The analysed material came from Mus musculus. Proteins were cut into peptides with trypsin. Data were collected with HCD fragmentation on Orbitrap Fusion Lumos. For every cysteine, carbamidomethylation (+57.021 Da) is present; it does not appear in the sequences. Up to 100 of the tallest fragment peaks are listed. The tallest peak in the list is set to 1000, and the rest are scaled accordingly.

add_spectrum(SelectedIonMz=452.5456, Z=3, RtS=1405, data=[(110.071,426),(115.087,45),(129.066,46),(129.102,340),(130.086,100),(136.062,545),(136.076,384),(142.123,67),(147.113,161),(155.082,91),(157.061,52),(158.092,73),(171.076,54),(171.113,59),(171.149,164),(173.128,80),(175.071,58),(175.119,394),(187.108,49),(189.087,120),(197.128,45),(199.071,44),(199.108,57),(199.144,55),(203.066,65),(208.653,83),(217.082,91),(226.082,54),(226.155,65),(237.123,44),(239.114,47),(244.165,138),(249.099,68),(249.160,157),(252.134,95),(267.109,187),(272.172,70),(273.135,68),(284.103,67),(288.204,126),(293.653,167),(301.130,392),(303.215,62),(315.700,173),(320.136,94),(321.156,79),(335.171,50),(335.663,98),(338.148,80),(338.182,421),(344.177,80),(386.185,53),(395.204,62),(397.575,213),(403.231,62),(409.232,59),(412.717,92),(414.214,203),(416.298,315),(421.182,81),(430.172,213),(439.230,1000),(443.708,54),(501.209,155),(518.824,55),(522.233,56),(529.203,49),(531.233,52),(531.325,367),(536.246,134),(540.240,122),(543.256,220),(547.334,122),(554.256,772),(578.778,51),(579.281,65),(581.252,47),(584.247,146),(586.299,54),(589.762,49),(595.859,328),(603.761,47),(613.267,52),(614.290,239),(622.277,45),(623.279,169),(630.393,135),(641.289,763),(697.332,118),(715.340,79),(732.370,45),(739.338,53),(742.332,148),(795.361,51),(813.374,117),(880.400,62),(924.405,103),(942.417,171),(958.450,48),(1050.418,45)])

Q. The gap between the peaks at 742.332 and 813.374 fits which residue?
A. The two peaks differ by 71.042; this matches alanine (A), residue mass 71.037.

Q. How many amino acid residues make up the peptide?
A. The peptide is 11 residues long.

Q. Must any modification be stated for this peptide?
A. Modifications to report: none.

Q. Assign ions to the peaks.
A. 175.119 y1; 338.182 y2; 439.230 y3; 554.256 y4; 641.289 y5; 742.332 y6; 813.374 y7; 942.417 y8; 540.240 y9++; 414.214 b3; 543.256 b4; 614.290 b5; 715.340 b6; 158.092 y1-NH3; 321.156 y2-NH3; 536.246 y4-H2O; 623.279 y5-H2O; 795.361 y7-H2O; 924.405 y8-H2O; 531.233 y9-H2O++; 697.332 b6-H2O; 249.160 a2; 586.299 a5; 171.076 internal-TS-H2O; 175.071 internal-SD-CO; 189.087 internal-TS; 199.071 internal-DT-H2O; 203.066 internal-SD; 217.082 internal-DT; 239.114 internal-HE-CO; 249.099 internal-HE-H2O; 267.109 internal-HE; 273.135 internal-YH-CO; 301.130 internal-YH; 320.136 internal-HEA-H2O; 338.148 internal-HEA; 430.172 internal-YHE; 501.209 internal-YHEA; 110.071 imm(H); 136.076 imm(Y)

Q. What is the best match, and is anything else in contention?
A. LYHEATSDTYR
Estimated probability: 0.99

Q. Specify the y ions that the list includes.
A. y1, y2, y3, y4, y5, y6, y7, y8 and y9.

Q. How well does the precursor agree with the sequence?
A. The calculated value is m/z 452.5457, and the resulting error is -0.3 ppm.

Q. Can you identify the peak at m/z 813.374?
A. m/z 813.374: y7, the last 7 residues (ATSDTYR), charge 1+.

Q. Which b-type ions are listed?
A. b3, b4, b5 and b6.